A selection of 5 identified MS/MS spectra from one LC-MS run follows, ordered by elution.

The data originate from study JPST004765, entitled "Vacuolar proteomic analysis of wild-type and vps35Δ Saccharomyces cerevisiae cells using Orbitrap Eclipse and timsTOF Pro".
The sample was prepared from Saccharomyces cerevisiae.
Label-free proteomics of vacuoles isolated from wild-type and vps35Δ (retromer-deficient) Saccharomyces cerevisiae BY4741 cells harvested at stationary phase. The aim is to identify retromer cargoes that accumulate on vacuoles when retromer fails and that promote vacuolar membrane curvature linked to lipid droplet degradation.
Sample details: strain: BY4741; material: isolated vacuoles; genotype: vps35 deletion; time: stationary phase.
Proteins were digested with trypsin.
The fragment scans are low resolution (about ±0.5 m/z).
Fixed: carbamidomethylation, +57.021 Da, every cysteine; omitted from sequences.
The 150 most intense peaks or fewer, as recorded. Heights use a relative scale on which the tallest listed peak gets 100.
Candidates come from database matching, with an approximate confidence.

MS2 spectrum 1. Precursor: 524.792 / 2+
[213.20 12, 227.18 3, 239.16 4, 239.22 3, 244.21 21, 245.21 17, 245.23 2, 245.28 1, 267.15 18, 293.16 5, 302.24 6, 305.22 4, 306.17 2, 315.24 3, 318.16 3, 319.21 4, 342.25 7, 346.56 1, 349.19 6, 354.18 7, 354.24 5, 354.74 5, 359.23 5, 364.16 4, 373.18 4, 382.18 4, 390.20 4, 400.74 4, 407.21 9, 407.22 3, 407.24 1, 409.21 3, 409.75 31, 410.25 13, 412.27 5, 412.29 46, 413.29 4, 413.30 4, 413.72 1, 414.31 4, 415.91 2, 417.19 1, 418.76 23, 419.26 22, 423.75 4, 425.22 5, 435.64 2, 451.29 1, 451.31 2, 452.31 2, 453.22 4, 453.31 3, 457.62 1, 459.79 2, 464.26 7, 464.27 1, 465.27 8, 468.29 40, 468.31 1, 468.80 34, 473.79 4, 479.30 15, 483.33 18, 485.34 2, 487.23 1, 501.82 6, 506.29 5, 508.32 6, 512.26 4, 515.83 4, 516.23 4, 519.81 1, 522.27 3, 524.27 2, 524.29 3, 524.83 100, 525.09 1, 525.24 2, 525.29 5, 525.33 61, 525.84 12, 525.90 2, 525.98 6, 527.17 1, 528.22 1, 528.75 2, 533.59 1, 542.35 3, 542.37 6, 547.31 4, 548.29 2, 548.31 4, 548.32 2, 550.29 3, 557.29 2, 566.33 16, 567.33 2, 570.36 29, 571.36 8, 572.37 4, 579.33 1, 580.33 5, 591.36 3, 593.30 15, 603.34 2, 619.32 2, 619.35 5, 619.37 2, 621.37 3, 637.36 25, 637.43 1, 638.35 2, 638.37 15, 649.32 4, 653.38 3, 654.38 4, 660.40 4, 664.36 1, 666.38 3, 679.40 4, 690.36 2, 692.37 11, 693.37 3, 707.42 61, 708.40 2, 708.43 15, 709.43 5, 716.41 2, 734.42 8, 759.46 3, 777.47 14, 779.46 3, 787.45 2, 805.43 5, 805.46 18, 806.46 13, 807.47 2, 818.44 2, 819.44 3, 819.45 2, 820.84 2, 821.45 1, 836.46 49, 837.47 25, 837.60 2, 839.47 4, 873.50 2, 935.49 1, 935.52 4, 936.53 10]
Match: IVEHSAPAPK
Reliability: 0.99
Other contenders: nothing close
Protein's organism: Saccharomyces cerevisiae
Precursor neutral mass: 1047.569 Da
Peak assignments:
mz,ion
213.20,b(2)
227.18,y(2)-NH3
244.21,y(2)
315.24,y(3)
342.25,b(3)
354.18,y(7)^2
412.29,y(4)
413.29,y(4) isotope
418.76,y(8)^2
451.31,a(4)
468.29,y(9)^2
479.30,b(4)
483.33,y(5)
566.33,b(5)
567.33,b(5) isotope
570.36,y(6)
571.36,y(6) isotope
619.35,b(6)-H2O
637.36,b(6)
690.36,y(7)-NH3
707.42,y(7)
708.40,y(7) isotope
716.41,b(7)-H2O
734.42,b(7)
777.47,a(8)
787.45,b(8)-H2O
805.46,b(8)
818.44,y(8)-H2O
819.44,y(8)-NH3
836.46,y(8)
837.47,y(8) isotope
935.52,y(9)

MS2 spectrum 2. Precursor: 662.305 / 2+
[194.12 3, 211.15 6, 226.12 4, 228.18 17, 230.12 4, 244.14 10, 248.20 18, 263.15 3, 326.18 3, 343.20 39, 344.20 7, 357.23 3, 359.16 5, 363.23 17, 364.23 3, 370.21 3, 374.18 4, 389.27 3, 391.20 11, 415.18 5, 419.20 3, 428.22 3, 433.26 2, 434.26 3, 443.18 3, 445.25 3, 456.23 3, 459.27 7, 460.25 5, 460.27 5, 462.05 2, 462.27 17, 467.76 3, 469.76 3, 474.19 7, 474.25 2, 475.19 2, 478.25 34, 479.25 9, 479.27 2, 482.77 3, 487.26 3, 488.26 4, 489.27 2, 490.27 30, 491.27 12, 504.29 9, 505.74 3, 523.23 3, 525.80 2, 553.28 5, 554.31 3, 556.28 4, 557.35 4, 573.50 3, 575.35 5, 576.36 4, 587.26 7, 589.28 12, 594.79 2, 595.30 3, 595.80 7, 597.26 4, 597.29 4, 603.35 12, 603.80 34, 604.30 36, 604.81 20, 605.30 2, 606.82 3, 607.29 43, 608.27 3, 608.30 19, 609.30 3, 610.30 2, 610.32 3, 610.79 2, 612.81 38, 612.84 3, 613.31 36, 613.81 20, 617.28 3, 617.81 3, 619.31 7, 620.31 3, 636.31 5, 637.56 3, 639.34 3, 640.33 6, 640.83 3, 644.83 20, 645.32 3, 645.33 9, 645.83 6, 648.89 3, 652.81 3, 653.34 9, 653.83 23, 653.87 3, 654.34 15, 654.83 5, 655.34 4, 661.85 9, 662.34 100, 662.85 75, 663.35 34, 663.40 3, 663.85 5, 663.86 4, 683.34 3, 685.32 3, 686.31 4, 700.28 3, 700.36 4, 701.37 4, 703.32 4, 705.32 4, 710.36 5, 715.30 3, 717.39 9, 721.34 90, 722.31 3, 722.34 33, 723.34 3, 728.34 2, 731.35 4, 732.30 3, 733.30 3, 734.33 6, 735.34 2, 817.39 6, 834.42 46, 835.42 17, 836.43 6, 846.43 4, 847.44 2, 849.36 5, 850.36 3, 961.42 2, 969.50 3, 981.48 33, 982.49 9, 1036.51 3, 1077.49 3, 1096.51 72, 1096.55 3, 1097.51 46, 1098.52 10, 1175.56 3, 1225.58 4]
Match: VQDFLNEN[Deamidated]DTK
Reliability: 0.98
Other contenders: nothing close
Protein's organism: Saccharomyces cerevisiae
Precursor neutral mass: 1322.595 Da
Peak assignments:
mz,ion
211.15,b(2)-NH3
228.18,b(2)
248.20,y(2)
326.18,b(3)-NH3
343.20,b(3)
363.23,y(3)
364.23,y(3) isotope
462.27,a(4)
478.25,y(4)
479.25,y(4) isotope
490.27,b(4)
589.28,y(5)-H2O
603.35,b(5)
607.29,y(5)
608.27,y(5) isotope
612.81,y(10)^2
653.34,precursor-H2O^2
700.36,b(6)-NH3
703.32,y(6)-H2O
717.39,b(6)
721.34,y(6)
722.31,y(6) isotope
817.39,y(7)-NH3
834.42,y(7)
835.42,y(7) isotope
846.43,b(7)
847.44,b(7) isotope
961.42,b(8)
981.48,y(8)
982.49,y(8) isotope
1096.51,y(9)

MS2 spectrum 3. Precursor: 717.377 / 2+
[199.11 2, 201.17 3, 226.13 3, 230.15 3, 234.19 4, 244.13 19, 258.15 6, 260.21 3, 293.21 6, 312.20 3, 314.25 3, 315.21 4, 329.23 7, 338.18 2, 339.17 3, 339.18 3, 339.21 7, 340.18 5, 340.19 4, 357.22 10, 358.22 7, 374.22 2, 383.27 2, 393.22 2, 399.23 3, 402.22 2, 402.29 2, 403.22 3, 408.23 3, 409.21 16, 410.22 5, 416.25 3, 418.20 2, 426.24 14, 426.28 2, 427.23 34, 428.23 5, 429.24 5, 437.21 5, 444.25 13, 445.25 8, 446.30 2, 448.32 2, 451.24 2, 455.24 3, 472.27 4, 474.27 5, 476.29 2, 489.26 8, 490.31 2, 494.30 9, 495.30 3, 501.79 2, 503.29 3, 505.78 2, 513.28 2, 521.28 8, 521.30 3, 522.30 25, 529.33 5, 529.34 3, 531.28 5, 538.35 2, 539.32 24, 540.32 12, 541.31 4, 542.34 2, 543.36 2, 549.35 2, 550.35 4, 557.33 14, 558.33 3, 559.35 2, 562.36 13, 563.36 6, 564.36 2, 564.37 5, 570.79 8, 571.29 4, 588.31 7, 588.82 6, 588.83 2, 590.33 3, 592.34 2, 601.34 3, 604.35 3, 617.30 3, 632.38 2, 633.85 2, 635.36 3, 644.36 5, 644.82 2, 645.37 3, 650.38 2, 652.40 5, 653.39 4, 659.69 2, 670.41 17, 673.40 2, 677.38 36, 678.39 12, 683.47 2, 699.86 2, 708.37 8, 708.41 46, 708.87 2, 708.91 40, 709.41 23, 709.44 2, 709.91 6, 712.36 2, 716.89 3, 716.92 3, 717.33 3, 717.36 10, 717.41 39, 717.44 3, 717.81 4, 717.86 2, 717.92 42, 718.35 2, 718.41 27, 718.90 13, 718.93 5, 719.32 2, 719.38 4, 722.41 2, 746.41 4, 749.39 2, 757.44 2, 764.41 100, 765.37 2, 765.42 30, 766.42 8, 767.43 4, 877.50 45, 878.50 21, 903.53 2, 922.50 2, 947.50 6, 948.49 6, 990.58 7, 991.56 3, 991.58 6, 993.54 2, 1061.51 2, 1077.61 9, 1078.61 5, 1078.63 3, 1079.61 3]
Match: QDISLISN[Deamidated]GGTLSK
Reliability: 0.95
Other contenders: nothing close
Protein's organism: Saccharomyces cerevisiae
Precursor neutral mass: 1432.739 Da
Peak assignments:
mz,ion
226.13,b(2)-H2O
234.19,y(2)
244.13,b(2)
357.22,b(3)
416.25,a(4)
426.24,b(4)-H2O
427.23,b(4)-NH3
428.23,b(4)-NH3 isotope
444.25,b(4)
448.32,y(4)
529.33,a(5)
539.32,b(5)-H2O
557.33,b(5)
558.33,b(5) isotope
562.36,y(6)
563.36,y(6) isotope
652.40,b(6)-H2O
670.41,b(6)
677.38,y(7)
678.39,y(7) isotope
708.41,precursor-H2O^2
746.41,y(8)-H2O
757.44,b(7)
764.41,y(8)
765.37,y(8) isotope
877.50,y(9)
878.50,y(9) isotope
990.58,y(10)
991.56,y(10) isotope
1077.61,y(11)
1078.61,y(11) isotope

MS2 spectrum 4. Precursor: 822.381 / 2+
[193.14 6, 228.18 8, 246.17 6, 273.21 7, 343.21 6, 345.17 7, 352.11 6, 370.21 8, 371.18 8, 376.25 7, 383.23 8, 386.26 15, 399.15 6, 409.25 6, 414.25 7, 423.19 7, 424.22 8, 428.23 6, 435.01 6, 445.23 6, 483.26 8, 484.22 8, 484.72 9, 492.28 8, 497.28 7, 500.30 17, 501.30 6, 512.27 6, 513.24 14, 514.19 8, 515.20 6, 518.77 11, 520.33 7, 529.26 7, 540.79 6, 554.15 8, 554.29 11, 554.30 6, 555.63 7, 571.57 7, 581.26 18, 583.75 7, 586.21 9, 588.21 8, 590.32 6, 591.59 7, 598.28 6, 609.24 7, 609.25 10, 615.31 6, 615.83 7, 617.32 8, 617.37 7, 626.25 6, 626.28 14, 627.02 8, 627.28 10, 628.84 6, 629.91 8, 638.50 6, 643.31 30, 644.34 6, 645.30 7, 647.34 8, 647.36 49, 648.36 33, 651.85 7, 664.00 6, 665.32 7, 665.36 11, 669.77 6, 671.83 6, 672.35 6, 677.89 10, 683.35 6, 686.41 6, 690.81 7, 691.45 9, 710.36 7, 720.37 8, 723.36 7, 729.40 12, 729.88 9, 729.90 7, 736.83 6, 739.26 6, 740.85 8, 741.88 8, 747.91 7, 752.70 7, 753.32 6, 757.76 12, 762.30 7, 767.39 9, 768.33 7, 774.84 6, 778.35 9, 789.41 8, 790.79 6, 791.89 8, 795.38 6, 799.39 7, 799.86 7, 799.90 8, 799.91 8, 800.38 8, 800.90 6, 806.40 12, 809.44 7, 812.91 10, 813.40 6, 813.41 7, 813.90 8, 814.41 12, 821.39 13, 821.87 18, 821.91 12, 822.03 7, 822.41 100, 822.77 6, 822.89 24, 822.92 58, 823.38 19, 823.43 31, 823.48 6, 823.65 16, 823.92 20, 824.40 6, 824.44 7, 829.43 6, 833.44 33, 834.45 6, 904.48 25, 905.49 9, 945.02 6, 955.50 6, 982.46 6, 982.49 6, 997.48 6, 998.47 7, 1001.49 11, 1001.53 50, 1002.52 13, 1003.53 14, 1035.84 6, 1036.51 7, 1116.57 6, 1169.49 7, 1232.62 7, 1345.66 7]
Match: GELNDNPAWFNNPR
Reliability: 0.99
Other contenders: nothing close
Protein's organism: Saccharomyces cerevisiae
Precursor neutral mass: 1642.747 Da
Peak assignments:
mz,ion
386.26,y(3)
414.25,b(4)
483.26,y(4)-NH3
500.30,y(4)
512.27,b(5)-NH3
529.26,b(5)
615.31,a(6)
626.28,b(6)-NH3
643.31,b(6)
644.34,b(6) isotope
647.36,y(5)
723.36,b(7)-NH3
813.41,precursor-H2O^2
833.44,y(6)
834.45,y(6) isotope
904.48,y(7)
905.49,y(7) isotope
997.48,b(9)
1001.53,y(8)
1002.52,y(8) isotope

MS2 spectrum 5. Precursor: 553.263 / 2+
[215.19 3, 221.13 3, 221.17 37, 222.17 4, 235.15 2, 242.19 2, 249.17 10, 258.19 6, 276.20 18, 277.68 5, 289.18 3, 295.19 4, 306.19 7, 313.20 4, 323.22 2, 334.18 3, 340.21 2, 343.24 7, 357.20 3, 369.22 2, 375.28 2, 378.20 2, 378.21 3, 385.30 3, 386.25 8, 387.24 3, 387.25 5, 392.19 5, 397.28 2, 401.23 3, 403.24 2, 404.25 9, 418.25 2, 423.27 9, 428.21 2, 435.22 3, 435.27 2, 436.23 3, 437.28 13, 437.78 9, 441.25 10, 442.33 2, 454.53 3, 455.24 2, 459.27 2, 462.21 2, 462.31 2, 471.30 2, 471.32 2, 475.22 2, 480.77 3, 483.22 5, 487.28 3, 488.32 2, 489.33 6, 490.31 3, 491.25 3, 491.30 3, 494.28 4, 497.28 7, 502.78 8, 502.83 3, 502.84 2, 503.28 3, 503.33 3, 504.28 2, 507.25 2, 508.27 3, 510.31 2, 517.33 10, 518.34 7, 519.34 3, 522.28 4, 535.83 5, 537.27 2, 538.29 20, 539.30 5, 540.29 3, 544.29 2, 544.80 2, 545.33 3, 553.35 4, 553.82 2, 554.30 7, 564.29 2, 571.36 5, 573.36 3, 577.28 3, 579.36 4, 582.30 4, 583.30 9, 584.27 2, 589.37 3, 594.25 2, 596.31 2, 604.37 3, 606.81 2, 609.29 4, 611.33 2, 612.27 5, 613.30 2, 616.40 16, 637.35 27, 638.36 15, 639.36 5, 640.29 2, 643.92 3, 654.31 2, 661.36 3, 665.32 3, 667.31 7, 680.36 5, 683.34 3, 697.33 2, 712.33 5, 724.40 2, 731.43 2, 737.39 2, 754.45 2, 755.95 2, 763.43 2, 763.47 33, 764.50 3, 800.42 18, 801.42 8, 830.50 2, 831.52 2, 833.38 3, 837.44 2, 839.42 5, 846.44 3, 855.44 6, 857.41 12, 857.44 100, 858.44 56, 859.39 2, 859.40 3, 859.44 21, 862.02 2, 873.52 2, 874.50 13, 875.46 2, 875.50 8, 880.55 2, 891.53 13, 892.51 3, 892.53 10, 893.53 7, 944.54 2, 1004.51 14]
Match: TFGYVDFEK
Reliability: 0.99
Other contenders: nothing close
Precursor neutral mass: 1104.511 Da
Peak assignments:
mz,ion
221.17,a(2)
249.17,b(2)
258.19,y(2)-H2O
276.20,y(2)
306.19,b(3)
423.27,y(3)
441.25,a(4)
502.78,y(8)^2
538.29,y(4)
539.30,y(4) isotope
637.35,y(5)
665.32,b(6)-H2O
683.34,b(6)
800.42,y(6)
801.42,y(6) isotope
839.42,y(7)-H2O
857.44,y(7)
858.44,y(7) isotope
1004.51,y(8)